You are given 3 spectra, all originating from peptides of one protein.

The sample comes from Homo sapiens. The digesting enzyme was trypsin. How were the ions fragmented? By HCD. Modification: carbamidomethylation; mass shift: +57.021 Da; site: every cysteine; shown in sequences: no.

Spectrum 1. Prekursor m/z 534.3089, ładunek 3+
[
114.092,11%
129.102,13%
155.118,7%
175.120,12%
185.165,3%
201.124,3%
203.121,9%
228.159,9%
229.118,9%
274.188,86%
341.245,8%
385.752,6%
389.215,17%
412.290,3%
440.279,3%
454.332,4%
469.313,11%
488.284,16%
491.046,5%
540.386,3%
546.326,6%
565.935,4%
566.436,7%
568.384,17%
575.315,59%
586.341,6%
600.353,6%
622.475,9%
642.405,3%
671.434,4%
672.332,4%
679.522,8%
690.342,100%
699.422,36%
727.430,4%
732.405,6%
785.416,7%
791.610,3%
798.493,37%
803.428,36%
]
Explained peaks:
  175.120 y1
  274.188 y2
  389.215 y3
  488.284 y4
  575.315 y5
  690.342 y6
  803.428 y7
  642.405 b6
  699.422 b7
  798.493 b8
  672.332 y6-18
  785.416 y7-18
  203.121 a2
  201.124 int. LD-28
  229.118 int. LD
  412.290 int. KVLA
Peptide call: VMKVLAGVLDSVDVR
Chance of being right: 99%
Lower-ranked matches: n/a

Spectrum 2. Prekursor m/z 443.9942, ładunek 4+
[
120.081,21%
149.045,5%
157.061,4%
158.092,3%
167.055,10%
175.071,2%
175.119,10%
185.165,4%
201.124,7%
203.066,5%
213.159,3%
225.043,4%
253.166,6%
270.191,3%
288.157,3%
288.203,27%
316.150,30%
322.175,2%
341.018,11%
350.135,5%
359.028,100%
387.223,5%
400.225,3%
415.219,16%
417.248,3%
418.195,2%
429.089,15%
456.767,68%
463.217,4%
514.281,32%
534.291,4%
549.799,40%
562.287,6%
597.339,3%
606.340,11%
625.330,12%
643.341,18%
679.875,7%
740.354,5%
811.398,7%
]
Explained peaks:
  175.119 y1
  288.203 y2
  417.248 y3
  643.341 y5
  322.175 y5(2+)
  400.225 y6(2+)
  456.767 y7(2+)
  514.281 y8(2+)
  549.799 y9(2+)
  606.340 y10(2+)
  679.875 y11(2+)
  203.066 b2
  316.150 b3
  415.219 b4
  562.287 b5
  158.092 y1-17
  270.191 y2-18
  625.330 y5-18
  597.339 y10-18(2+)
  175.071 a2
  288.157 a3
  387.223 a4
  534.291 a5
  185.165 int. LV-28
  213.159 int. LV
  120.081 F immonium
Peptide call: SDLVFLADLRPEEIR
Chance of being right: 99%
Lower-ranked matches: n/a

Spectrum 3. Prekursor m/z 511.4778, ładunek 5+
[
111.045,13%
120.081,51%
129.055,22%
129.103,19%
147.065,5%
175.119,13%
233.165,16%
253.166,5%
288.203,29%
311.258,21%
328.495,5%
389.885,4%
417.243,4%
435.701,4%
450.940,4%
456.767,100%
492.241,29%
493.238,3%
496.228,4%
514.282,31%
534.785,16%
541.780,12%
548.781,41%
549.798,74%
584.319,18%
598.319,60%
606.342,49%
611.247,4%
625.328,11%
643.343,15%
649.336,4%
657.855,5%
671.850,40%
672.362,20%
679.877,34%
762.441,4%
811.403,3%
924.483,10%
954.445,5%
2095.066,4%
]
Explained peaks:
  175.119 y1
  288.203 y2
  417.243 y3
  643.343 y5
  456.767 y7(2+)
  514.282 y8(2+)
  549.798 y9(2+)
  606.342 y10(2+)
  679.877 y11(2+)
  492.241 b8(2+)
  328.495 b8(3+)
  548.781 b9(2+)
  598.319 b10(2+)
  671.850 b11(2+)
  625.328 y5-18
  496.228 int. DHRS
  120.081 F immonium
Peptide call: LKMDHRSDLVFLADLRPEEIR
Chance of being right: 99%
Lower-ranked matches: n/a

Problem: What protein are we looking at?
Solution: Carbohydrate sulfotransferase 14 (CHST14, Q8NCH0).

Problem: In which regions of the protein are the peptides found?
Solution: VMKVLAGVLDSVDVR (165-179), LKMDHRSDLVFLADLRPEEIR (180-200), SDLVFLADLRPEEIR (186-200).

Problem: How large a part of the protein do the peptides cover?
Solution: Together they cover 36 out of 376 residues (10%).